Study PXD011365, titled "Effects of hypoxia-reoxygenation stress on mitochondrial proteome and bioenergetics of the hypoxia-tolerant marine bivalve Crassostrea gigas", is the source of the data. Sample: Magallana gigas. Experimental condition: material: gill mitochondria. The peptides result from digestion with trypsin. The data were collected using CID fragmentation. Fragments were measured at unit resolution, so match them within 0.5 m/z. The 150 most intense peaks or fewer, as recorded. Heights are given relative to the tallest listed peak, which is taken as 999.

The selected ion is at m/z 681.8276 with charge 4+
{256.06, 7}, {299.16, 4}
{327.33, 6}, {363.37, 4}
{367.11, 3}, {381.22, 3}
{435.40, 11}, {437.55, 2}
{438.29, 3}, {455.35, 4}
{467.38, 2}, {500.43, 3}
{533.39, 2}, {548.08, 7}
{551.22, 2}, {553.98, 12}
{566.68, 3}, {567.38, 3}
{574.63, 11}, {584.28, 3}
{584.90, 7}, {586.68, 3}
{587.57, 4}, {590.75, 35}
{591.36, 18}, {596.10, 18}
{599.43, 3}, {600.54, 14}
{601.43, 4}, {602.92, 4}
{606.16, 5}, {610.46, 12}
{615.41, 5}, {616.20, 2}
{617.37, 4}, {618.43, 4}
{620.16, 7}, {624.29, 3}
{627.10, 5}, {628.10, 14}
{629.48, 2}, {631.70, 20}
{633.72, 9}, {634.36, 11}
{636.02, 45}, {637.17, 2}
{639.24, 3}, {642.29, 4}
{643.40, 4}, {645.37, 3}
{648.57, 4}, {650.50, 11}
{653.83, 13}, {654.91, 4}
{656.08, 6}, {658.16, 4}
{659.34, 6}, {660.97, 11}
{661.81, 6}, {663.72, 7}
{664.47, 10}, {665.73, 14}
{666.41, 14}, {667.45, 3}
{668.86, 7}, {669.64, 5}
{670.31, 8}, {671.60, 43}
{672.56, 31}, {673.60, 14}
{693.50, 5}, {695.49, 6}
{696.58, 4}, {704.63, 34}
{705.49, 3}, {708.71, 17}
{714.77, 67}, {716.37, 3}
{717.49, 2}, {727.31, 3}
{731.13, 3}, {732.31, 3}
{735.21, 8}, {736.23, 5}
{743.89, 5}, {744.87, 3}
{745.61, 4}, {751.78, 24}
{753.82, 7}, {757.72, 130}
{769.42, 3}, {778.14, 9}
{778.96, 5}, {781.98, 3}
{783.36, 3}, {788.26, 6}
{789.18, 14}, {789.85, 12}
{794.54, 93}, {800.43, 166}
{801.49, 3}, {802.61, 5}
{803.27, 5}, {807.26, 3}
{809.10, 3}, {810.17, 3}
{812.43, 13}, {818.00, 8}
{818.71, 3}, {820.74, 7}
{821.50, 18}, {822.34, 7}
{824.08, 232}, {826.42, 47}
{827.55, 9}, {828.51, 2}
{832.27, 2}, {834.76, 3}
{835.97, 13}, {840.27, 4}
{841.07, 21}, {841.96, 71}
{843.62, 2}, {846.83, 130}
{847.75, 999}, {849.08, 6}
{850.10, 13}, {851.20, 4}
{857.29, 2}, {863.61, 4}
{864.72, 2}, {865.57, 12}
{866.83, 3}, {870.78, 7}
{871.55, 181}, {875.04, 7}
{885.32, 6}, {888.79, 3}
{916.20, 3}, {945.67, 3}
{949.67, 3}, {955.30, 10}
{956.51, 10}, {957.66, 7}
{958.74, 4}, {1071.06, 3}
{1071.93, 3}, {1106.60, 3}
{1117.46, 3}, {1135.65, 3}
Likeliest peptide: LAAAQEEIEKSM[Oxidation]STLNEKENEMGR
Probability correct: 0.85
Alternative assignments: LAAAQEEIEKSMSTLNEKENEM[Oxidation]GR - 0.15
The site of the modification is ambiguous.
Modified residues: oxidation on M12 | Theoretical neutral mass: 2723.2742 Da | Error: +2.6 ppm | Matched intensity: 59% | Backbone bonds with an ion: 9 of 23 | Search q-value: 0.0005
Marked peaks (best match): y15 3+ (590.75), y17 3+ (671.60), y12 2+ (704.63), y19 3+ (757.72), y20 3+ (800.43), y21 3+ (824.08), b8 (826.42), b8 iso1 (827.55), y22 3+ (847.75), y23 3+ (871.55)